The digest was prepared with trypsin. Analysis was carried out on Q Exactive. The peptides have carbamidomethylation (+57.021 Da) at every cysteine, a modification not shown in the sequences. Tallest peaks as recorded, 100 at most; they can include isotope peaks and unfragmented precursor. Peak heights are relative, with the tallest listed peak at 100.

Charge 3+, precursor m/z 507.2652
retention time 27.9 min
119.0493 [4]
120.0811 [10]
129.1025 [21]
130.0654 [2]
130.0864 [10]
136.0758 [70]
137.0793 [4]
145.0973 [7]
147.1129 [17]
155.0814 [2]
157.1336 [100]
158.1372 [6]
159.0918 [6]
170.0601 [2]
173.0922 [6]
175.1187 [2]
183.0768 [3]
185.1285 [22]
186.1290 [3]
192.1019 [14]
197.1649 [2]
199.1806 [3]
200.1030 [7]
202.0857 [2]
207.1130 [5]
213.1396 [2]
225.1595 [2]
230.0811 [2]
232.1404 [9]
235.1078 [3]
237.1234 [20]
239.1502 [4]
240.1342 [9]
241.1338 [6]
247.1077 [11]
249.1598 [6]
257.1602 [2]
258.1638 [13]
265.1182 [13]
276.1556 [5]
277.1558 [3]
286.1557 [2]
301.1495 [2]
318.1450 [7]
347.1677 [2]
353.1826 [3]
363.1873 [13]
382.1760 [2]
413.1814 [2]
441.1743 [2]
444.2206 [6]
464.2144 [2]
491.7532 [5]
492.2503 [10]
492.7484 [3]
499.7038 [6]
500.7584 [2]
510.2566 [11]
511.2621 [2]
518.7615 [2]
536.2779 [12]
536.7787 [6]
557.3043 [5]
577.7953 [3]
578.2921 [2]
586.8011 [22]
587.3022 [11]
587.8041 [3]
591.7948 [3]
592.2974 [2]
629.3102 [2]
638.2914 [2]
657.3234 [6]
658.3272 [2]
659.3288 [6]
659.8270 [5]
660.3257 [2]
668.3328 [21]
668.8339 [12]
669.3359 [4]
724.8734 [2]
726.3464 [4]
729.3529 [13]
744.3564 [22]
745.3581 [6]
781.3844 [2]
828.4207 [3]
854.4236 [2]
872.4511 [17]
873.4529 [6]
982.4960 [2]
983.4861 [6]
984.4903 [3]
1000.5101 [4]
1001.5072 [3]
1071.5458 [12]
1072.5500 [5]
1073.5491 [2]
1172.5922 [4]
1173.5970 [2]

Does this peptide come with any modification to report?
No, nothing to report.

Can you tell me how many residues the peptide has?
13 residues long.

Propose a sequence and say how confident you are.
ALYTAQKSFFSEK (very high, 99%)

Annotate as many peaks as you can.
147.11: y(1)+; 276.16: y(2)+; 363.19: y(3)+; 510.26: y(4)+; 657.32: y(5)+; 744.36: y(6)+; 872.45: y(7)+; 1000.51: y(8)+; 500.76: y(8)++; 1071.55: y(9)+; 536.28: y(9)++; 1172.59: y(10)+; 586.80: y(10)++; 668.33: y(11)++; 724.87: y(12)++; 185.13: b(2)+; 129.10: y(1)-H2O+; 130.09: y(1)-NH3+; 173.09: y(3)-H2O++; 492.25: y(4)-H2O+; 726.35: y(6)-H2O+; 982.50: y(8)-H2O+; 983.49: y(8)-NH3+; 491.75: y(8)-H2O++; 577.80: y(10)-H2O++; 659.33: y(11)-H2O++; 157.13: a(2)+; 200.10: internal AQ; 207.11: internal SF-CO; 235.11: internal SF; 237.12: internal YT-CO; 247.11: internal YT-H2O; 249.16: internal LY-CO; 257.16: internal QK; 265.12: internal YT; 277.16: internal LY; 301.15: internal TAQ; 382.18: internal SFF; 464.21: internal YTAQ; 120.08: imm(F); 136.08: imm(Y); 137.08: imm(Y) M+1; 158.14: a(2)+ M+1; 511.26: y(4)+ M+1; 536.78: y(9)++ M+1; 578.29: y(10)-H2O++ M+1; 587.30: y(10)++ M+1; 587.80: y(10)++ M+2; 658.33: y(5)+ M+1; 659.83: y(11)-H2O++ M+1; 660.33: y(11)-H2O++ M+2; 668.83: y(11)++ M+1; 669.34: y(11)++ M+2; 745.36: y(6)+ M+1; 873.45: y(7)+ M+1; 984.49: y(8)-NH3+ M+1; 1001.51: y(8)+ M+1; 1072.55: y(9)+ M+1; 1073.55: y(9)+ M+2; 1173.60: y(10)+ M+1

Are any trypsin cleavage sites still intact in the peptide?
Yes; the enzyme missed 1, after K7.

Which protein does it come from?
Type IV major pilin protein PilA (pilA, Q59589), residues 54 to 66.